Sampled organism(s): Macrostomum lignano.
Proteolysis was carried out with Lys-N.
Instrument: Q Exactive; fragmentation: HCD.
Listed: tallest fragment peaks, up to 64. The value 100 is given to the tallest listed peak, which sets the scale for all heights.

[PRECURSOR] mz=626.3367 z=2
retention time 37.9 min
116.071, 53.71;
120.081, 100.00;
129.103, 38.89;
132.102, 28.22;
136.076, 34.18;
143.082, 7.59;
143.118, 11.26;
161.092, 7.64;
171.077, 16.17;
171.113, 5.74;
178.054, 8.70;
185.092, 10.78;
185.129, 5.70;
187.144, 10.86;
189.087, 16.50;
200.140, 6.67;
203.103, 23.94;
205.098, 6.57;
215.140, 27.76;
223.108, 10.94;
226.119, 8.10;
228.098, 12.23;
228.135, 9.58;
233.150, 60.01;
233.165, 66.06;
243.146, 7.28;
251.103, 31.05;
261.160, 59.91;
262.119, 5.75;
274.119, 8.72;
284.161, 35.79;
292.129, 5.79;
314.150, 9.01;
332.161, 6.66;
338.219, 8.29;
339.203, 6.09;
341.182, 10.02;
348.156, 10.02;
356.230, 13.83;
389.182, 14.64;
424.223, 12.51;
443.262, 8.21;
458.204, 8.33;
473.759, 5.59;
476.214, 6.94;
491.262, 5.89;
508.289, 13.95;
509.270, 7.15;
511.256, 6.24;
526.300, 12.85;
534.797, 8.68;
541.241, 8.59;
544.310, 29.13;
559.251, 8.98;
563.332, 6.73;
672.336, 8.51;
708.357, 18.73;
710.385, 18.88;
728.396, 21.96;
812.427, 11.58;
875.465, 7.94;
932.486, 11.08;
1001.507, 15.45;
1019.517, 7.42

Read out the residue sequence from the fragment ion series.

Precursor: m/z 626.3367; charge: 2+; neutral mass: 1250.659 Da.

The y ions, taken from the C-terminus, build up from water plus a proton (19.018):
y1 132.102: +113.084 = L/I
y2 233.150: +101.048 = T
y? 708.357: +475.207 = a gap of unknown composition
Difference between MH+ and the last y ion: 543.31 = a gap of unknown composition

b ladder, starting at 1.007 for a proton, read from the N-terminus:
b2 243.146: +242.139 = a gap that fits E + L/I, or K + N (order open)
b3 356.230: +113.084 = L/I
b4 443.262: +87.032 = S
b5 544.310: +101.048 = T
b7 728.396: +184.086 = a gap that fits P + S (order open)
b8 875.465: +147.069 = F
b9 932.486: +57.021 = G
b10 1019.517: +87.031 = S
What remains between the final b ion and the whole peptide (MH+, less water)? 214.14 = a gap that fits L/I + T (order open)

Partial sequence: <gap 242.139>LST<gap 184.086>FGSTL. L is written for L/I.

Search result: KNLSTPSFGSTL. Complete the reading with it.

242.139 = KN (calculated 242.138)
184.086 = PS (calculated 184.085)
The whole peptide comes to 1250.651 Da, against 1250.659 measured.

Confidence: 0.99
Labelled peaks: 120.081: immonium F; 233.150: y2; 544.310: b5; 132.102: y1; 215.140: y2-H2O; 728.396: b7; 710.385: b7-H2O; 708.357: y7; 1001.507: b10-H2O; 389.182: int. PSFG; 356.230: b3; 526.300: b5-H2O; 932.486: b9; 314.150: int. PSF-H2O; 274.119: int. SFG-H2O; 338.219: b3-H2O; 443.262: b4; 226.119: b2-NH3; 875.465: b8; 1019.517: b10; 243.146: b2; 476.214: int. PSFGS; 332.161: int. PSF; 339.203: b3-NH3; 292.129: int. SFG